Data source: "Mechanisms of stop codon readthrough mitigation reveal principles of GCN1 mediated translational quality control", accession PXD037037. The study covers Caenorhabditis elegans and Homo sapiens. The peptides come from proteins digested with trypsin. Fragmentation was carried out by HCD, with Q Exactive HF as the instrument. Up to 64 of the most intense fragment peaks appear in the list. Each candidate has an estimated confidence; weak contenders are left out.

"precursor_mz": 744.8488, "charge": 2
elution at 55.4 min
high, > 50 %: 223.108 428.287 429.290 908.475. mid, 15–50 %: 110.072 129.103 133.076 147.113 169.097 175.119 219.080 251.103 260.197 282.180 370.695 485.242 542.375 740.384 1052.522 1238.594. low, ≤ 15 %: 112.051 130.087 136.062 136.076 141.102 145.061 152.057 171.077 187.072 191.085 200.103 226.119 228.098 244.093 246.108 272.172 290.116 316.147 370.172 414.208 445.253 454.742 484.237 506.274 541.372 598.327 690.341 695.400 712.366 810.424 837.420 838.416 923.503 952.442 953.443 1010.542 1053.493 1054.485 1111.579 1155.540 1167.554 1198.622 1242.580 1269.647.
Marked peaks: y1 at 175.12 | y2 at 272.17 | y4 at 506.27 | y6 at 740.38 | y8 at 908.48 | y8++ at 454.74 | y10 at 1052.52 | y11 at 1167.55 | y12 at 1238.59 | b2 at 251.10 | a2 at 223.11 | int(ADG) at 244.09 | immonium H at 110.07 | immonium Y at 136.08
Peptide candidates: {"SYADGSPAPHSFPR": "99%"}
Modifications: none | Molecular formula: C66H93N19O21 | Monoisotopic mass: 1487.6793 Da | Precursor error: +2.5 ppm | Share of listed intensity explained: 32% | Backbone bonds with an ion: 8 of 13 | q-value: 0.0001 | From protein: Nicotinic receptor-associated protein 4 (nra-4, H2KYE0) | Taxon: Caenorhabditis elegans